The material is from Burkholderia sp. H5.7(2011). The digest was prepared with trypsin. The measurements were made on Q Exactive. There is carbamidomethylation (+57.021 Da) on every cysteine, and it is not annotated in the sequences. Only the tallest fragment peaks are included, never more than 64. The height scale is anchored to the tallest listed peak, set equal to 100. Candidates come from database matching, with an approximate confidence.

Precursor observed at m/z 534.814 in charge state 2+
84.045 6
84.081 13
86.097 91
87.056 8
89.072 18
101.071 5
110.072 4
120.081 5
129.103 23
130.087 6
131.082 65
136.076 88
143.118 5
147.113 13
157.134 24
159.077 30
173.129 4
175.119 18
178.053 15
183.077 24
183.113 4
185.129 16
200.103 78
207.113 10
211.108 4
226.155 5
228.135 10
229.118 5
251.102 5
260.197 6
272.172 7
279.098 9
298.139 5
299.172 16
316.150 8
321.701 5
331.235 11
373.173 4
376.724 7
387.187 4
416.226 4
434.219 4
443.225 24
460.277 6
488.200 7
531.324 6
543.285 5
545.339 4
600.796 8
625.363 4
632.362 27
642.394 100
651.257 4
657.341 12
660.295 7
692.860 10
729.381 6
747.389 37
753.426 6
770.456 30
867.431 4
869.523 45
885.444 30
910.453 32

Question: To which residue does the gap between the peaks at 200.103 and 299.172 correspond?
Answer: The gap is 99.069, which matches valine (V), residue mass 99.068.

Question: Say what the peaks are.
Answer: 84.045 = immonium Q-NH3, 86.097 = immonium L/I, 101.071 = immonium Q, 175.119 = y1, 183.077 = b2-NH3, 200.103 = b2, 299.172 = b3, 321.701 = y6++, 376.724 = y7-H2O++, 545.339 = y5, 625.363 = y6-NH3, 642.394 = y6, 753.426 = y7-NH3, 770.456 = y7, 869.523 = y8

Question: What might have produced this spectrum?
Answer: AQVQPASLVR (almost certain)

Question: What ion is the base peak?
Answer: The peak at m/z 642.394 comes from y6, that is, the last 6 residues (PASLVR), charge 1+.